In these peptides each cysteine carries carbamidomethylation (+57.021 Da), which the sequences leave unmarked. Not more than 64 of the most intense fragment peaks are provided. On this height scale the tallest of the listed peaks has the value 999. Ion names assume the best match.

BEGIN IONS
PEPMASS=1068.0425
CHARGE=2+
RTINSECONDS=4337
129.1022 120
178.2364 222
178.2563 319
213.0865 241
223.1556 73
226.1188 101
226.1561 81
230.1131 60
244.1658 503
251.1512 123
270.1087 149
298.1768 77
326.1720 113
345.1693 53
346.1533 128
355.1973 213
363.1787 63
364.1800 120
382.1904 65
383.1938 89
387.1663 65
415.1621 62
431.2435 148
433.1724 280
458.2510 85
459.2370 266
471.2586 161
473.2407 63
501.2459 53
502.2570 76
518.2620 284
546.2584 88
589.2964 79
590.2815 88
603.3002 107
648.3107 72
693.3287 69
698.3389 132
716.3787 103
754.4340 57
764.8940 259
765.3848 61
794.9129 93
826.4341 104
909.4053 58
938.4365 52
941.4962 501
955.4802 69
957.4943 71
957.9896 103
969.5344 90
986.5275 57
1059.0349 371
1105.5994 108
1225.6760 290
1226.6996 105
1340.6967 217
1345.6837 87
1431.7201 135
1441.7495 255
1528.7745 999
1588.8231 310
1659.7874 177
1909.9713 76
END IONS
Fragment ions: 226.1188 = b2, 345.1693 = b3-H2O, 346.1533 = b3-NH3, 363.1787 = b3, 382.1904 = HLM internal, 458.2510 = b4-H2O, 459.2370 = b4-NH3, 589.2964 = b5-H2O, 590.2815 = b5-NH3, 716.3787 = y13^2, 764.8940 = y14^2, 955.4802 = y17^2, 1059.0349 = precursor-H2O^2, 1105.5994 = y10, 1431.7201 = y13, 1528.7745 = y14, 1659.7874 = y15, 1909.9713 = y17
Likeliest peptide: QPHLMPPNDVEANLVYAAR
P(correct): 90%
Elemental formula: C94H147N27O28S
Calculated mass: 2134.0630 Da
Error: +3.5 ppm
Share of listed intensity explained: 33%
Backbone bonds with an ion: 6 of 18
Observed mass: 2134.070 Da
Looks chimeric with: YGPDIFTDGVKPQLTEEPK (2+, m/z 1067.54): 244.1658 = y2, 433.1724 = b4, 546.2584 = b5, 603.3002 = y5, 693.3287 = b6, 909.4053 = b8, 941.4962 = y8, 1225.6760 = y11, 1441.7495 = y13, 1588.8231 = y14

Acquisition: The sample derives from Moorella thermoacetica ATCC 39073. Conditions of this sample: strain: ATCC 39073. Protein digestion was performed with trypsin. Instrument used: Orbitrap Fusion Lumos. Fragmentation used: HCD.